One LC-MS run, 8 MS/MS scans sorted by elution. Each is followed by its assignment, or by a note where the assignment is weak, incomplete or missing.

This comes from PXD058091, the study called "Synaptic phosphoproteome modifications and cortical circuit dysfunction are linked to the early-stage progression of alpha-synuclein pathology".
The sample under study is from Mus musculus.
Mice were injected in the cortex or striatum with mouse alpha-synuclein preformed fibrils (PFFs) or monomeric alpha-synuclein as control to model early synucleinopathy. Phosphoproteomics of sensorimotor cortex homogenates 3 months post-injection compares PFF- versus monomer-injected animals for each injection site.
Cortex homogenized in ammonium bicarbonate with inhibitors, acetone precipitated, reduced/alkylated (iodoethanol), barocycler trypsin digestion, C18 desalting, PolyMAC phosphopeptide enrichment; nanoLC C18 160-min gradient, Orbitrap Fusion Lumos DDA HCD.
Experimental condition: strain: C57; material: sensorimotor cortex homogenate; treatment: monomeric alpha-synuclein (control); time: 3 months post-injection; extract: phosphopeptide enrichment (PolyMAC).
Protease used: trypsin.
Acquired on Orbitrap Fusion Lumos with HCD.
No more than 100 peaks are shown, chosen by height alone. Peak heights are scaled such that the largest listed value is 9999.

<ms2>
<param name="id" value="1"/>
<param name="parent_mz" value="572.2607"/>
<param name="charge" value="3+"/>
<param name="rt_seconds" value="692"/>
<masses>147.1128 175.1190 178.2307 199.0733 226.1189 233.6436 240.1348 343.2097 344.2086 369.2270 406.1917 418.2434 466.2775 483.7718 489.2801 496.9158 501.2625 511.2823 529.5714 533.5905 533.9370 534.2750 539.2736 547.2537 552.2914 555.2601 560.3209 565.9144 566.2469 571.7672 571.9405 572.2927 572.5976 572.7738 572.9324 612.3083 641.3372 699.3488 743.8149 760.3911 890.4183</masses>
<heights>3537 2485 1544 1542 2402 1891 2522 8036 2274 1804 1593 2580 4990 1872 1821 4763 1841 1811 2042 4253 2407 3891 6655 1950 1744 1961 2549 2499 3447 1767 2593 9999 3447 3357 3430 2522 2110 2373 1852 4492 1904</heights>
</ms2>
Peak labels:
y1 +R 175.1190
y3 +PP 369.2270
y4 +P 466.2775
y4^2+ 233.6436
y8^2+ 483.7718
y11^2+ +AED 641.3372
b4-H3PO4 406.1917
parent-H3PO4^3+ 539.2736
parent-H2O^3+ 565.9144
parent-NH3^3+ 566.2469
Call: QHS[Phospho]AEDKEDKPPPR selected as M+1
Reliability: 0.60

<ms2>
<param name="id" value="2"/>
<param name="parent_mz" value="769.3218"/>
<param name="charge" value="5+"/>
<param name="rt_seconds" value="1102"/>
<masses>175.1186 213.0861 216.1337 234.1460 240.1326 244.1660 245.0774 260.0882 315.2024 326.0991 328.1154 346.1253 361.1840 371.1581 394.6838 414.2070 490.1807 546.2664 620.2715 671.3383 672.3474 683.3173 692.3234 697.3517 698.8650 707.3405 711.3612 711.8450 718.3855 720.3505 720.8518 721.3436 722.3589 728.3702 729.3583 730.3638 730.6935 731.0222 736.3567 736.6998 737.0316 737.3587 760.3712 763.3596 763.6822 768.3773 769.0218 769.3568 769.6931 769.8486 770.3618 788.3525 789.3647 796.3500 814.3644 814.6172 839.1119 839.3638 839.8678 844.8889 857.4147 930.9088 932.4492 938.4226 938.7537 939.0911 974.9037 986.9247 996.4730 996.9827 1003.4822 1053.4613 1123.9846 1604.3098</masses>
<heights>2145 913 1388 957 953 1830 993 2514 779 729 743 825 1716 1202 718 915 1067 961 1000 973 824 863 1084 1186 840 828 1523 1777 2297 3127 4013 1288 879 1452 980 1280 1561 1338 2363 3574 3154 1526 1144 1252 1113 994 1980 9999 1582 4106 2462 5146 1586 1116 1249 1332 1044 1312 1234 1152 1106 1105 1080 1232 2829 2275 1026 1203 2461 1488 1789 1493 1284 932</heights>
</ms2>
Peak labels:
y1 +R 175.1186
y3 +GE 361.1840
y6 +GSD 620.2715
y8 +PA 788.3525
y8^2+ 394.6838
y10 +SK 1003.4822
b3 +SGD 260.0882
b5 +ET 490.1807
b17^2+ 814.3644
y16-H3PO4^2+ 844.8889
y18-H3PO4^2+ 930.9088
y21-H3PO4^2+ 1123.9846
internal DET-H2O 328.1154
internal DET 346.1253
internal PGSE 371.1581
Call: SGDETPGSEAPGDKAVEEQGDDQ[Deamidated]DS[Phospho]EKSKPAGSDGER
Reliability: 0.35
Runners-up: SGDETPGS[Phospho]EAPGDKAVEEQGDDQDSEKSKPAGSDGER selected as M+1, 0.25; SGDETPGSEAPGDKAVEEQGDDQDS[Phospho]EKSKPAGSDGER selected as M+1, 0.20

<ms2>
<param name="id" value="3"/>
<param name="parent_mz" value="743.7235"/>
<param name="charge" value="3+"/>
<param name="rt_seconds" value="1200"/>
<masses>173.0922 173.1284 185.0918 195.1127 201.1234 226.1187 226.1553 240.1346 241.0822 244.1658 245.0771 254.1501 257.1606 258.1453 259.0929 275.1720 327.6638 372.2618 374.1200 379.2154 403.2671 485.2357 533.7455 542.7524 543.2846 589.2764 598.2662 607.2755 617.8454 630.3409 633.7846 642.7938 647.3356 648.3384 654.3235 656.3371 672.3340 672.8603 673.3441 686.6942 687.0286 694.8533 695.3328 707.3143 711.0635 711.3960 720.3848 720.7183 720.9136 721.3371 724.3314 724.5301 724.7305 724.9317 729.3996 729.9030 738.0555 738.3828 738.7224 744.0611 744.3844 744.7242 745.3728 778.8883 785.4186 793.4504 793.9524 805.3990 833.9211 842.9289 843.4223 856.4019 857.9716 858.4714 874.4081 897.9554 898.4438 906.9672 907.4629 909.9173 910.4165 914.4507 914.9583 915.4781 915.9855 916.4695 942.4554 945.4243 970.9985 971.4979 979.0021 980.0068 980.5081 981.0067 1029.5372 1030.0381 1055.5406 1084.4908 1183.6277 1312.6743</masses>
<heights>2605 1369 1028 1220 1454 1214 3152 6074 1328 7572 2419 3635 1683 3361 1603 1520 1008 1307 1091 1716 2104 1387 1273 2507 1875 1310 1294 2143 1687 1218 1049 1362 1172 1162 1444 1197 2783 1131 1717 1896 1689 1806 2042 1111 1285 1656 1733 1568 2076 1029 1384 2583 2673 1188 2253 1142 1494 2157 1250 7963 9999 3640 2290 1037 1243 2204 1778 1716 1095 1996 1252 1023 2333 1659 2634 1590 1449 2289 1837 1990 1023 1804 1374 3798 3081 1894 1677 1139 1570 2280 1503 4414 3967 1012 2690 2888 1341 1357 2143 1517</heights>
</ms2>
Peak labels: no assignments
Call: not identified

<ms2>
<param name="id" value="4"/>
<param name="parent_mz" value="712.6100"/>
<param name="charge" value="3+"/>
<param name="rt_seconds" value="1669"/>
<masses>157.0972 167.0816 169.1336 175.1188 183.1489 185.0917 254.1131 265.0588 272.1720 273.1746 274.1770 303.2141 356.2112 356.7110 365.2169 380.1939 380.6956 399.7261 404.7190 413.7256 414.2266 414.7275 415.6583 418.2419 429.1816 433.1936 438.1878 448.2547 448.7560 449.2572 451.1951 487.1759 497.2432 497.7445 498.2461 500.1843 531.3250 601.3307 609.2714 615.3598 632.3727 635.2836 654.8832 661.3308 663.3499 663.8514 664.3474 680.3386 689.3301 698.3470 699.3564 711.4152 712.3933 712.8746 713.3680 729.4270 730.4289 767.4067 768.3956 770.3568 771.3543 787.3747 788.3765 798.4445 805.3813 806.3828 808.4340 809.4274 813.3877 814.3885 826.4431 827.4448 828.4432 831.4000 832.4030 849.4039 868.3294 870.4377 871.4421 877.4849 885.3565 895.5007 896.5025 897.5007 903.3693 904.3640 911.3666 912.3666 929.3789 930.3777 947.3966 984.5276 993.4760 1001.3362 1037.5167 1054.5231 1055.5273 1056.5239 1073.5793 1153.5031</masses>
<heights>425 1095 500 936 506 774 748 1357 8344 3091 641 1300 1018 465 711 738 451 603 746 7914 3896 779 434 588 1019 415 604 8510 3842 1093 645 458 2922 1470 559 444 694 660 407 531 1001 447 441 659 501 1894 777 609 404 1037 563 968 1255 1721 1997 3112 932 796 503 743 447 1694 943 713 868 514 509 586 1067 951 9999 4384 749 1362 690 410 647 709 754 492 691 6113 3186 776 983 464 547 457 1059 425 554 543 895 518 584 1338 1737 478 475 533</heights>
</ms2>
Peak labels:
y2 +RK 303.2141
y3 +D 418.2419
y4 +L 531.3250
y5 +T 632.3727
y6 +P 729.4270
y6^2+ 365.2169
y8 +PS[Phospho] 993.4760
y8^2+ 497.2432
y6-H2O^2+ 356.2112
y7-H3PO4 798.4445
y7-H3PO4^2+ 399.7261
y8-H3PO4 895.5007
y8-H3PO4^2+ 448.2547
y6-H2O^2+ M+1 356.7110
y8-H3PO4^2+ M+1 448.7560
y8-H3PO4^2+ M+2 449.2572
y8^2+ M+1 497.7445
y8^2+ M+2 498.2461
y6 M+1 730.4289
y8-H3PO4 M+1 896.5025
y8-H3PO4 M+2 897.5007
Call: T[Phospho]SSKES[Phospho]S[Phospho]PVPS[Phospho]PTLDRK
Reliability: 0.25
Runners-up: TS[Phospho]SKES[Phospho]S[Phospho]PVPS[Phospho]PTLDRK, 0.20; TSS[Phospho]KES[Phospho]S[Phospho]PVPS[Phospho]PTLDRK, 0.10; T[Phospho]S[Phospho]SKESS[Phospho]PVPS[Phospho]PTLDRK, 0.10
The peaks do not settle the modification site.

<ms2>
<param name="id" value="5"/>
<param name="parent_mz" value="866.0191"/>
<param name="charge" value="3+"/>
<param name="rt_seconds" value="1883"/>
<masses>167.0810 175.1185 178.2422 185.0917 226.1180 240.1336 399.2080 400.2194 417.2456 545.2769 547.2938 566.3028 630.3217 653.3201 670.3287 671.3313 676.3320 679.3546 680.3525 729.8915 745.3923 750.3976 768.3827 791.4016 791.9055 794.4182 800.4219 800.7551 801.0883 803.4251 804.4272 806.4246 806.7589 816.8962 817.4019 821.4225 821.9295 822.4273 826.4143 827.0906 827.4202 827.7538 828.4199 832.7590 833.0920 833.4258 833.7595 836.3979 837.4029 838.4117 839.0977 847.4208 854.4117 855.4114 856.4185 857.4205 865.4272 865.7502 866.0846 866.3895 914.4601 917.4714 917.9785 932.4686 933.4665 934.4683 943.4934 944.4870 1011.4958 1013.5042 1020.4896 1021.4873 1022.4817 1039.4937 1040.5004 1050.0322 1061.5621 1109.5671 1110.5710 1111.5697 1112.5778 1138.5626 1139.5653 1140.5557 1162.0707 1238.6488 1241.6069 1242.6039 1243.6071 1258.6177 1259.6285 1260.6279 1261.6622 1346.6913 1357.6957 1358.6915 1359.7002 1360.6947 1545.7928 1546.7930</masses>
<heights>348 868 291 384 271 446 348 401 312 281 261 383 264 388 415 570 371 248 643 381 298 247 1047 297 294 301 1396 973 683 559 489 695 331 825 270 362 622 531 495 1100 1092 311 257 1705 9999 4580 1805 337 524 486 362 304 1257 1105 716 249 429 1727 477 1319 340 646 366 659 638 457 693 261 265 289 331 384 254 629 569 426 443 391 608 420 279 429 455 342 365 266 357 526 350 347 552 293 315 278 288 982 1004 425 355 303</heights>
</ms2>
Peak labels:
y1 +R 175.1185
y5 545.2769
y7 +SL 745.3923
y9 +PT 943.4934
b3 +AAP 240.1336
Call: AAPT[Phospho]TS[Phospho]SSSSPPSPAS[Phospho]PTSLNQGAR
Reliability: 0.20
Runners-up: AAPTT[Phospho]S[Phospho]SSSSPPSPAS[Phospho]PTSLNQGAR, 0.15; AAPT[Phospho]T[Phospho]SSSSSPPSPAS[Phospho]PTSLNQGAR, 0.10
The peaks do not settle the modification site.

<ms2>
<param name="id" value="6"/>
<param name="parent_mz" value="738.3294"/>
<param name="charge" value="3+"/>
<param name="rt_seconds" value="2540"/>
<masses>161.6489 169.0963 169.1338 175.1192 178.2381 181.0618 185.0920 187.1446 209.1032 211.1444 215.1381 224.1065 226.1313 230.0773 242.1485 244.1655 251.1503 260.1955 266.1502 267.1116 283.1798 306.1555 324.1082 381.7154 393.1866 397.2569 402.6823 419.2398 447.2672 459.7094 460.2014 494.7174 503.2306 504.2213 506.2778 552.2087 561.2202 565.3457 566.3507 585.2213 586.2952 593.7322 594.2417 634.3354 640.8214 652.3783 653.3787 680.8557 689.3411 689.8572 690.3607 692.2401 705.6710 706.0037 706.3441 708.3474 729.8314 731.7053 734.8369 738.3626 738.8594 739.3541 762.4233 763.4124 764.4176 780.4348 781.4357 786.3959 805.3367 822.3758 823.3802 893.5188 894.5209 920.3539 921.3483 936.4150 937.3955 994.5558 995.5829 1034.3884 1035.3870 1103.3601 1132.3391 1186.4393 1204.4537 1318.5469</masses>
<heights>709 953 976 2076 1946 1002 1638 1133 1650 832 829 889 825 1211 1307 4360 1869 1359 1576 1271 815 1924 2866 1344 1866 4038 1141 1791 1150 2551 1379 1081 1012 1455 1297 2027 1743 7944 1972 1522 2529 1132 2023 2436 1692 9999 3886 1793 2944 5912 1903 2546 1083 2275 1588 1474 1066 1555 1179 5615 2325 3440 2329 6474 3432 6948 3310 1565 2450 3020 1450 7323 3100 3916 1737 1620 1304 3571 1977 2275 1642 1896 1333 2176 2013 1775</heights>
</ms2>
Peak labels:
y2 +LK 260.1955
y3 +H 397.2569
y5 +PA 565.3457
y5^2+ 283.1798
y6 +S 652.3783
y7 +Q 780.4348
y8 +L 893.5188
y8^2+ 447.2672
y9 +T 994.5558
b2 +S[Phospho]R 324.1082
y7-H2O 762.4233
y7-NH3 763.4124
y7-H2O^2+ 381.7154
y17-NH3^2+ 936.4150
b2-H3PO4 226.1313
b6-H3PO4 692.2401
b7-H3PO4 805.3367
internal PAH 306.1555
internal SPAH 393.1866
internal PAHL 419.2398
y5 M+1 566.3507
y6 M+1 653.3787
y7-NH3 M+1 764.4176
y7 M+1 781.4357
y8 M+1 894.5209
Call: S[Phospho]RPSS[Phospho]DLNNSTLQSPAHLK selected as M+1
Reliability: 0.55
Runners-up: S[Phospho]RPS[Phospho]SDLNNSTLQSPAHLK selected as M+1, 0.35
The peaks do not settle the modification site.
From protein: Serine/threonine-protein kinase MARK1 (Mark1, Q8VHJ5) | Position in protein: 390-408

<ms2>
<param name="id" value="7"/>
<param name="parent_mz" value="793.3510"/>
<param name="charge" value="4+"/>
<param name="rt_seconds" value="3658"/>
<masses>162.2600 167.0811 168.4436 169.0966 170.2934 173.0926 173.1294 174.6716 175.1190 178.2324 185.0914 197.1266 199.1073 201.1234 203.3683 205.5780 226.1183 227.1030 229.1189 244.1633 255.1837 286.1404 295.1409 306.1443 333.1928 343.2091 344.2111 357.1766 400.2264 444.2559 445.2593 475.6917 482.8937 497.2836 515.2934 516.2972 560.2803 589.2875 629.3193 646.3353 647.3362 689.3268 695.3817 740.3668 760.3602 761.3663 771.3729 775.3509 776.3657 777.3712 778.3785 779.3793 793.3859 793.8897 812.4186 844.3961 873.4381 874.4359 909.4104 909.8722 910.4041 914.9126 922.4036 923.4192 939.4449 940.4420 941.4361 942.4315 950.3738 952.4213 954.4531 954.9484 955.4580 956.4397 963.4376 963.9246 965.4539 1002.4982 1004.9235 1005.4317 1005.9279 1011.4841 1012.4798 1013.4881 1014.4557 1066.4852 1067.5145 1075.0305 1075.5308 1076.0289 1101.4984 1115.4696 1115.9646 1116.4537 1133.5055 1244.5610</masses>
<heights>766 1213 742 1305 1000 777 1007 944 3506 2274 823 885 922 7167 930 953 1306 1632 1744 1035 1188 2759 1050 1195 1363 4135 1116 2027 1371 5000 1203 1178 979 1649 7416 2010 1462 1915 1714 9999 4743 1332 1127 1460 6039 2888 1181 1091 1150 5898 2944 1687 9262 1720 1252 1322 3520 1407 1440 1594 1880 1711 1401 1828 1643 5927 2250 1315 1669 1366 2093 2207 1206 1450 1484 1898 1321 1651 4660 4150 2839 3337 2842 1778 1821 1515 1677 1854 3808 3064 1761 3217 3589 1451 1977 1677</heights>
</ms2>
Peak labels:
y1 +R 175.1190
y3 +PA 343.2091
y4 +T 444.2559
y5 +A 515.2934
y6 +M 646.3353
y7 +M 777.3712
y8 +Y 940.4420
y9 +A 1011.4841
b5 589.2875
b5^2+ 295.1409
y5-H2O 497.2836
y6-NH3 629.3193
y7-NH3 760.3602
y8-NH3 923.4192
b2-H2O 226.1183
b2-NH3 227.1030
b5-H2O^2+ 286.1404
b19-H2O^2+ 1004.9235
internal PA 169.0966
internal TA 173.0926
internal LS-CO 173.1294
internal TP 199.1073
internal LS 201.1234
y3 M+1 344.2111
y4 M+1 445.2593
y5 M+1 516.2972
y6 M+1 647.3362
y7-NH3 M+1 761.3663
y7 M+1 778.3785
y7 M+2 779.3793
b19-H2O^2+ M+1 1005.4317
b19-H2O^2+ M+2 1005.9279
y9 M+1 1012.4798
y9 M+2 1013.4881
Call: DKAHHPLSGS[Phospho]PEENSSTATMAYMMATPAR selected as M+2
Reliability: 0.50
Runners-up: DKAHHPLS[Phospho]GSPEENSSTATMAYMMATPAR selected as M+2, 0.15; DKAHHPLSGSPEENSSTAT[Phospho]MAYMMATPAR selected as M+2, 0.10; DKAHHPLSGSPEENS[Phospho]STATMAYMMATPAR selected as M+2, 0.05
The peaks do not settle the modification site.

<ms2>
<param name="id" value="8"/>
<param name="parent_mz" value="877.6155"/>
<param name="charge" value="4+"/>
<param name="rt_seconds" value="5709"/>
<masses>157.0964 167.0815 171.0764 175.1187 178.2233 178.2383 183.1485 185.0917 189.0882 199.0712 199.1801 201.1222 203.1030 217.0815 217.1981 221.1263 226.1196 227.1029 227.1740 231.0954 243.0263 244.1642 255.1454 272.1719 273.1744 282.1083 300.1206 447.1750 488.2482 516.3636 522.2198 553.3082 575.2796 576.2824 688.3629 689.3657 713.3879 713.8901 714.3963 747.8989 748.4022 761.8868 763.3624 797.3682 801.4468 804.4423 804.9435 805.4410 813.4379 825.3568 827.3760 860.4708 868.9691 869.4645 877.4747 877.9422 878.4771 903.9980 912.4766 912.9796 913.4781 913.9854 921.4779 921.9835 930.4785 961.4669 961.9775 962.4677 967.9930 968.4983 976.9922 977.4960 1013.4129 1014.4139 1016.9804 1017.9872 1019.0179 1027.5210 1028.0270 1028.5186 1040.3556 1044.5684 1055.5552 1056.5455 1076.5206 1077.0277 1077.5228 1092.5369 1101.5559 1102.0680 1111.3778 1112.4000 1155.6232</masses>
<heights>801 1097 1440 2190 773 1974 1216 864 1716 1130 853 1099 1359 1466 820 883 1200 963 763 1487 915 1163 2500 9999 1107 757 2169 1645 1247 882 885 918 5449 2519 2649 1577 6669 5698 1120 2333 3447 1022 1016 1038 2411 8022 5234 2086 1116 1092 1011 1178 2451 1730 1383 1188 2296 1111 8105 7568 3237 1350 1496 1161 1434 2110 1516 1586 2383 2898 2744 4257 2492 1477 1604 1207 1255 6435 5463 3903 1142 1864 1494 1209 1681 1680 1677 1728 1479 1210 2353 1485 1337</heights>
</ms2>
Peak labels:
y1 +R 175.1187
y2 +P 272.1719
y4 +SE 488.2482
y5 +S 575.2796
y6 +L 688.3629
y7 +L 801.4468
y8 +E 930.4785
y12^2+ 713.3879
y16^2+ 961.4669
y18^2+ +TE 1076.5206
b2 +ST 189.0882
b4 +EE 447.1750
y2-NH3 255.1454
y8-H2O 912.4766
y13-H3PO4^2+ 747.8989
y14-H3PO4^2+ 804.4423
y15-H3PO4^2+ 868.9691
y17-H3PO4^2+ 976.9922
y17-H2O^2+ 1016.9804
y18-H3PO4^2+ 1027.5210
b2-H2O 171.0764
b3-H2O 300.1206
b9-H3PO4 1040.3556
b10-H3PO4 1111.3778
internal ES-H2O 199.0712
internal LL-CO 199.1801
internal LS 201.1222
internal TE-CO 203.1030
internal ES 217.0815
internal EP 227.1029
internal LL 227.1740
internal TE 231.0954
y2 M+1 273.1744
y5 M+1 576.2824
y6 M+1 689.3657
y12^2+ M+1 713.8901
y12^2+ M+2 714.3963
y13-H3PO4^2+ M+1 748.4022
y14-H3PO4^2+ M+1 804.9435
y14-H3PO4^2+ M+2 805.4410
y15-H3PO4^2+ M+1 869.4645
y8-H2O M+1 913.4781
y17-H3PO4^2+ M+1 977.4960
y18-H3PO4^2+ M+1 1028.0270
y18^2+ M+1 1077.0277
y18^2+ M+2 1077.5228
Call: STEES[Phospho]LS[Phospho]EDAFTESELS[Phospho]PIREELLSSEPR
Reliability: 0.85
Chemical formula: C137H222N35O66P3 | Calculated mass: 3506.4304 Da | From protein: Oxidation resistance protein 1 (Oxr1, Q4KMM3) | Position in protein: 330-358